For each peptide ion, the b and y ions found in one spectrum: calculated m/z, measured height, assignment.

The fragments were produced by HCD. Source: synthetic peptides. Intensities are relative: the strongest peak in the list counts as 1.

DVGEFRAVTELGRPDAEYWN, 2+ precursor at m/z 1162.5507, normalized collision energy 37
215.103 0.21 <b2>;
272.124 0.18 <b3>;
319.140 0.13 <y2>;
401.167 0.14 <b4>;
548.235 0.09 <b5>;
704.336 0.17 <b6>;
715.873 0.24 <b13(2+)>;
764.399 0.45 <b14(2+)>;
821.913 1.00 <b15(2+)>;
857.431 0.06 <b16(2+)>;
874.442 0.13 <b8>;
921.953 0.23 <b17(2+)>;
962.471 0.18 <y16(2+)>;
1003.484 0.14 <b18(2+)>;
1096.524 0.47 <b19(2+)>;
1104.532 0.33 <b10>;
1105.037 0.47 <y19(2+)>;
1217.616 0.13 <b11>;
1220.569 0.08 <y10>;
1450.660 0.11 <y12>;
1620.765 0.10 <y14>

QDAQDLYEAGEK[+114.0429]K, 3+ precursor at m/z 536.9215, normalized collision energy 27
147.113 0.03 <y1>;
244.093 0.07 <b2>;
259.650 0.02 <y3(2+)>;
288.161 0.02 <y4(2+)>;
315.130 0.11 <b3>;
323.680 0.13 <y5(2+)>;
388.201 0.04 <y6(2+)>;
389.251 0.19 <y2>;
443.188 0.05 <b4>;
469.733 0.13 <y7(2+)>;
518.293 0.14 <y3>;
526.275 0.03 <y8(2+)>;
558.215 0.33 <b5>;
575.315 0.80 <y4>;
583.788 0.06 <y9(2+)>;
646.352 1.00 <y5>;
647.817 0.04 <y10(2+)>;
671.299 0.56 <b6>;
683.336 0.05 <y11(2+)>;
740.849 0.01 <y12(2+)>;
775.394 0.66 <y6>;
834.363 0.18 <b7>;
938.458 0.24 <y7>;
963.405 0.09 <b8>;
1051.542 0.01 <y8>;
1166.569 0.01 <y9>

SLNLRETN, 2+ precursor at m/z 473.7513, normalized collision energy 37
133.061 0.29 <y1>;
201.123 0.23 <b2>;
315.166 0.07 <b3>;
519.252 0.20 <y4>;
632.336 0.33 <y5>;
746.379 1.00 <y6>

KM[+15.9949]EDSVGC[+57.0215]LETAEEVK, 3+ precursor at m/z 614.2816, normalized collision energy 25
147.113 0.16 <y1>;
246.181 0.06 <y2>;
353.657 0.03 <b6(2+)>;
375.224 0.06 <y3>;
382.168 0.06 <b7(2+)>;
459.743 0.06 <y8(2+)>;
462.184 0.16 <b8(2+)>;
504.266 0.15 <y4>;
518.726 0.07 <b9(2+)>;
539.758 0.12 <y9(2+)>;
575.304 0.28 <y5>;
583.247 0.13 <b10(2+)>;
607.239 0.18 <b5>;
676.351 0.87 <y6>;
706.308 0.42 <b6>;
763.329 0.25 <b7>;
805.394 1.00 <y7>;
918.478 0.45 <y8>;
923.360 0.53 <b8>;
1036.444 0.16 <b9>